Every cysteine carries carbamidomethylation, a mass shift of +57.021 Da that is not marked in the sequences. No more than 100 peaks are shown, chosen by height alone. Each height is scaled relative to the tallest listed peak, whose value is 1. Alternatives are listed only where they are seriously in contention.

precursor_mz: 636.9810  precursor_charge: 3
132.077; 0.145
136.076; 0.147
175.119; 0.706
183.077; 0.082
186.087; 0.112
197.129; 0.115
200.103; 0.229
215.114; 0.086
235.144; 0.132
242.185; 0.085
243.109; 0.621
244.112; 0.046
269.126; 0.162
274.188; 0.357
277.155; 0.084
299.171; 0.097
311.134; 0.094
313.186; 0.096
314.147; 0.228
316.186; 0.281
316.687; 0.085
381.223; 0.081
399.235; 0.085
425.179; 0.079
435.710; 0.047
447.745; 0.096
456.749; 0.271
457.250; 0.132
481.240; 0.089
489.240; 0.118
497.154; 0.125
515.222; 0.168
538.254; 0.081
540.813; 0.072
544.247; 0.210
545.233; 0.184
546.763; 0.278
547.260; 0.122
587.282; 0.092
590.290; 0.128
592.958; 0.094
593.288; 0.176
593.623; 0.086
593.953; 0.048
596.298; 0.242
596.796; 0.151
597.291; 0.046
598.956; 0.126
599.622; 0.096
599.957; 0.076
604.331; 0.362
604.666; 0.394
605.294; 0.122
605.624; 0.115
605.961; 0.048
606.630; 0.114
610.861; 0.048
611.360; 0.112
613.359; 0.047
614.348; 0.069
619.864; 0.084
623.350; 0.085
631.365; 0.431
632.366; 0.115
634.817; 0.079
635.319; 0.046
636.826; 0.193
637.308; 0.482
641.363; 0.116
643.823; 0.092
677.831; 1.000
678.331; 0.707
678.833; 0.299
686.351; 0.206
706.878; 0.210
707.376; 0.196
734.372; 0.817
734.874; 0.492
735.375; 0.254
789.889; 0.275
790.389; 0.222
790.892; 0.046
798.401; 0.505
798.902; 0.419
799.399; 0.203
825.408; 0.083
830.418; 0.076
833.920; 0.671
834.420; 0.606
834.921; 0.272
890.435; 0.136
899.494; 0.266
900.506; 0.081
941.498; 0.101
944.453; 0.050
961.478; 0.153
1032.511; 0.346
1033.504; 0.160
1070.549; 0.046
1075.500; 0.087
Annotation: 175.12 -> y1 +R | 631.37 -> y6 | 316.19 -> y6++ | 961.48 -> y9 +NTD | 481.24 -> y9++ | 546.76 -> y10++ +M | 596.30 -> y11++ +V | 677.83 -> y12++ +Y | 734.37 -> y13++ +I | 798.40 -> y14++ +Q | 833.92 -> y15++ +A | 243.11 -> b3 +GGQ | 314.15 -> b4 +A | 613.36 -> y6-H2O | 830.42 -> y8-NH3 | 944.45 -> y9-NH3 | 1075.50 -> y10-NH3 | 789.89 -> y14-NH3++ | 825.41 -> y15-NH3++ | 425.18 -> b5-NH3 | 215.11 -> a3 | 186.09 -> int(GQ) | 200.10 -> int(QA) | 277.16 -> int(IY) | 313.19 -> int(AQI) | 136.08 -> imm. Y | 244.11 -> b3 isotope | 316.69 -> y6++ isotope | 547.26 -> y10++ isotope | 596.80 -> y11++ isotope | 632.37 -> y6 isotope | 678.33 -> y12++ isotope | 678.83 -> y12++ 2nd isotope | 734.87 -> y13++ isotope | 735.38 -> y13++ 2nd isotope | 790.39 -> y14-NH3++ isotope | 790.89 -> y14-NH3++ 2nd isotope | 798.90 -> y14++ isotope | 799.40 -> y14++ 2nd isotope | 834.42 -> y15++ isotope | 834.92 -> y15++ 2nd isotope
Peptide: GGQAQIYVMNTDGSGVRR (99%)
PTMs: none
Chemical formula: C78H129N27O27S
Backbone bonds with an ion: 9 of 17
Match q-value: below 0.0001
Residues whose order the peaks leave open: G1-Q3, N10-D12, G13-R17

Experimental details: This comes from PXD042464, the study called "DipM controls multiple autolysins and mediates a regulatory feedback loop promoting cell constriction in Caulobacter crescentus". Sample origin: Caulobacter vibrioides. Experimental condition: strain: NA1000 derivative; material: cells; extract: anti-FLAG co-immunoprecipitation after formaldehyde crosslinking. Peptides were produced with trypsin as the protease. Tandem mass spectra were obtained on Q Exactive Plus by means of HCD fragmentation.